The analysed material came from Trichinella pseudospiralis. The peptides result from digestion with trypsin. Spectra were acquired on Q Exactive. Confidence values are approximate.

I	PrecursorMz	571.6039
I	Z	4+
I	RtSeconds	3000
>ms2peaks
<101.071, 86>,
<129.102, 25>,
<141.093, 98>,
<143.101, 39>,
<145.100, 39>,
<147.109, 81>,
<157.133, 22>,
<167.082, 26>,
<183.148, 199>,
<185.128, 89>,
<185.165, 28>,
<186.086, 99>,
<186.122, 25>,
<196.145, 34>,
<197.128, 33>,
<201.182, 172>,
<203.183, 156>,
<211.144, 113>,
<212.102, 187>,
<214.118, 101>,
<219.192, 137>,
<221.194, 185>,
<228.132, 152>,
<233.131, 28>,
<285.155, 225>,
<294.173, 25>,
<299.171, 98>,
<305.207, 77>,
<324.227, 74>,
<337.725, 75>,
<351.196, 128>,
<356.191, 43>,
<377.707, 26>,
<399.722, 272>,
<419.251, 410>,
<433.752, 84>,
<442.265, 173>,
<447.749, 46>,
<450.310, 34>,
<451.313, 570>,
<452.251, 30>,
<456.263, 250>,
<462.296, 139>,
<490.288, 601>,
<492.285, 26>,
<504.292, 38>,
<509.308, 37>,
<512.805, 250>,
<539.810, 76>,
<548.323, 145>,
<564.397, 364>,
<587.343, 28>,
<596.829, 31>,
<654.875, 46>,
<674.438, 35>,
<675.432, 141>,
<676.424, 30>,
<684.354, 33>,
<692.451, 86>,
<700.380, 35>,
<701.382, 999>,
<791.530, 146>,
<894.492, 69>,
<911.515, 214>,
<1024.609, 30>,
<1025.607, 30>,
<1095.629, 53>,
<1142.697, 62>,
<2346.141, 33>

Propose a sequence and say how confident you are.
[iTRAQ8plex]-NAPNPLLANVAIVQIK[iTRAQ8plex] - very high, 99%

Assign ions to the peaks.
b4 701.382; b2 490.288; y1 451.313; b1 419.251; y2 564.397; ANV internal 285.155; b6 911.515; PL-CO internal 183.148; PN internal 212.102; VQ internal 228.132; y4 791.530; y3-NH3 675.432; a2 462.296; PL internal 211.144; NV internal 214.118; AN internal 186.086; LAN internal 299.171; LA internal 185.128; imm Q 101.071; y3 692.451; whole tag 305.207; PLL internal 324.227; b6-NH3 894.492; b8 1095.629; ANVA internal 356.191; b4-NH3 684.354; b7 iso1 1025.607; b7 1024.609; b3 587.343; NV-CO internal 186.122; LA-CO internal 157.133

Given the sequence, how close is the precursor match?
The error is -3.1 ppm relative to the theoretical m/z of 571.6057.